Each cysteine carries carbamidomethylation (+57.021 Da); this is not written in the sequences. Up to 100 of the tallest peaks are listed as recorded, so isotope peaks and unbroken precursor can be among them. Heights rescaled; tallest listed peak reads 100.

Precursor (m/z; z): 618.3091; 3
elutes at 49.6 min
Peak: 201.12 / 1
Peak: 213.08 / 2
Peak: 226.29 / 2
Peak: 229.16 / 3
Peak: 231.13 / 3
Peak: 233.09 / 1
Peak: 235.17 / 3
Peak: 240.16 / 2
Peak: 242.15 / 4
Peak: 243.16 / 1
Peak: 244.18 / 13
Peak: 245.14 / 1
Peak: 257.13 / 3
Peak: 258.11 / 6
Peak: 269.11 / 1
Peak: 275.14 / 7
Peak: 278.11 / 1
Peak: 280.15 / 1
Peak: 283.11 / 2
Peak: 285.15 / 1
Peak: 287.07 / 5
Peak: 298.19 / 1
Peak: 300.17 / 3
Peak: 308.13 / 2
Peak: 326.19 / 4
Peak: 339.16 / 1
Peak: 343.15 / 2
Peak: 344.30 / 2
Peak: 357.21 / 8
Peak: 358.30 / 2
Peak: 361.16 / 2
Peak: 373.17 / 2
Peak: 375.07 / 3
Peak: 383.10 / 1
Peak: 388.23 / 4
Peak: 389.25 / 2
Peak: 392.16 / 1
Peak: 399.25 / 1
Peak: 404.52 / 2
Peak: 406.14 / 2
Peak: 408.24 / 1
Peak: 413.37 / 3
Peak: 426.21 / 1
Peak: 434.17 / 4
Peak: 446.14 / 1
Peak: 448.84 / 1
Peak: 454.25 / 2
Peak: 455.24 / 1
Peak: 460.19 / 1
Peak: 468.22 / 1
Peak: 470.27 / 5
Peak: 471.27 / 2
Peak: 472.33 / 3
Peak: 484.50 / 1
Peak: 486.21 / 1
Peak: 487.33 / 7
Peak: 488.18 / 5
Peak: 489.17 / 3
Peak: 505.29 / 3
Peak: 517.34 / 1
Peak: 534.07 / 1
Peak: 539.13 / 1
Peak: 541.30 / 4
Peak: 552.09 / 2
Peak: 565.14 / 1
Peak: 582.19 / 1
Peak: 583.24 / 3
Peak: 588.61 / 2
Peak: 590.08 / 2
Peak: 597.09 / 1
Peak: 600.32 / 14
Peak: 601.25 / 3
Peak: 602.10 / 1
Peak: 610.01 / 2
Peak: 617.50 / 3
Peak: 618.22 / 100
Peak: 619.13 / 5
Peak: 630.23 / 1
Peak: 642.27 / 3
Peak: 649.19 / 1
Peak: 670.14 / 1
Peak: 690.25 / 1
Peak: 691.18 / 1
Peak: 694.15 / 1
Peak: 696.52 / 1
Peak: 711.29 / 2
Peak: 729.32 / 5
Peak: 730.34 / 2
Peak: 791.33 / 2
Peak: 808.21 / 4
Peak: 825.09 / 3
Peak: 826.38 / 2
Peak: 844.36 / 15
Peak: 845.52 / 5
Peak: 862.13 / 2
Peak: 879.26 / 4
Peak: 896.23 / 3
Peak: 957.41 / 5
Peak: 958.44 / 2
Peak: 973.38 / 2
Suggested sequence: DGNFYNNALDSTAILPK - 0.99
Calculated mass: 1851.9003 Da | Precursor error: +2.8 ppm | Share of listed intensity explained: 23% | Bonds covered: 11 of 16 | Protein's organism: Bacillus subtilis | Observed mass: 1851.905 Da | Residues whose order the peaks leave open: D1-N3, N6-A8, P16-K17
Ions assigned:
244.18 y2
287.07 b3
357.21 y3
358.30 y3 isotope
434.17 b4
448.84 b8++
470.27 y4
471.27 y4 isotope
505.29 b9++
541.30 y5
597.09 b5
642.27 y6
729.32 y7
730.34 y7 isotope
844.36 y8
845.52 y8 isotope
896.23 b8
957.41 y9
958.44 y9 isotope

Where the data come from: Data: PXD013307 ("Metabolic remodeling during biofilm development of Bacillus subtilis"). Organism of origin: Bacillus subtilis subsp. subtilis NCIB 3610 = ATCC 6051 = DSM 10. Recorded for this sample: strain: NCIB 3610; material: pellicle biofilm cells; time: 32 h. Digested with trypsin. Fragmentation type: HCD. MS2 resolution: low (0.5 m/z tolerance).